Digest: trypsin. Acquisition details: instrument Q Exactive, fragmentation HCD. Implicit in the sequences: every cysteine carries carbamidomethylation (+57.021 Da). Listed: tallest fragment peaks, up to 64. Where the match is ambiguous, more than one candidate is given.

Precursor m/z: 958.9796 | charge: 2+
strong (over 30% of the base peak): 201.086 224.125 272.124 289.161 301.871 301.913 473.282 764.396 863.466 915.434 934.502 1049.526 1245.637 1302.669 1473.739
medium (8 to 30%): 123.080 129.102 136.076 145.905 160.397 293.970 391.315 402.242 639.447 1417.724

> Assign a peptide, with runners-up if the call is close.
1. AEAATGNGPVDAVYQAINR: confident, 99%

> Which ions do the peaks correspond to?
y9: 1049.526
y6: 764.396
y11: 1245.637
y4: 473.282
b2: 201.086
y8: 934.502
y14: 1473.739
y2: 289.161
b3: 272.124
y12: 1302.669
y7: 863.466
y3: 402.242
immonium Y: 136.076

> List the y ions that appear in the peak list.
y2, y3, y4, y6, y7, y8, y9, y11, y12 and y14.

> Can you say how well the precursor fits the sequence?
Referenced to the computed m/z of 958.9767, the error is +3.0 ppm.